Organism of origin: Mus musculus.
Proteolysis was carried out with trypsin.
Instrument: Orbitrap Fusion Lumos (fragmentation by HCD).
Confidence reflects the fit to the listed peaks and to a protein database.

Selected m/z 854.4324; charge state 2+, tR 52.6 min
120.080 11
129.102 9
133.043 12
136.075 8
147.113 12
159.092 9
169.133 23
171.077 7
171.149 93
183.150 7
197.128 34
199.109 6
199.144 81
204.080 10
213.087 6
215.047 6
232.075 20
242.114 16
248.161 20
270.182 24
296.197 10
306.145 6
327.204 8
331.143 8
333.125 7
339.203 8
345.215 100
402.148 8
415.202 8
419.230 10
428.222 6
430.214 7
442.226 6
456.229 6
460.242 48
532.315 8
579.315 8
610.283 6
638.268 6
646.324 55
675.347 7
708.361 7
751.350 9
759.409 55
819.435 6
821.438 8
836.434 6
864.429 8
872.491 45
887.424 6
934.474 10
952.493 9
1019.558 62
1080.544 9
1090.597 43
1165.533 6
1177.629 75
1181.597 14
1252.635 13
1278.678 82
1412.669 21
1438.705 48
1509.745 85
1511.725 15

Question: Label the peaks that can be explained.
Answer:
y1 +K 147.113
y2 +T 248.161
y5 +SMI 579.315
y6 +E 708.361
y7 +L 821.438
y8 +M 952.493
y9 +Q 1080.544
y10 +T 1181.597
y11 +A 1252.635
y12 +C(+57.02) 1412.669
y13 +V 1511.725
b2 +PV 197.128
b3 +V 296.197
b4 +C(+57.02) 456.229
b8 887.424
y1-18 129.102
y8-18 934.474
a2 169.133
C(cam) immonium 133.043

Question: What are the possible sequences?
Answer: PVVC(+57.02)ATQMLESMITK
Reliability: 90%

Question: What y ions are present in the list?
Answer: y1, y2, y5, y6, y7, y8, y9, y10, y11, y12 and y13.

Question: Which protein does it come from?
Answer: Pyruvate kinase PKLR (Pklr, P53657), residues 366 to 380.

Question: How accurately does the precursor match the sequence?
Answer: The theoretical m/z is 854.4275, which gives an error of +5.7 ppm.

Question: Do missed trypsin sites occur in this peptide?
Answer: There are none.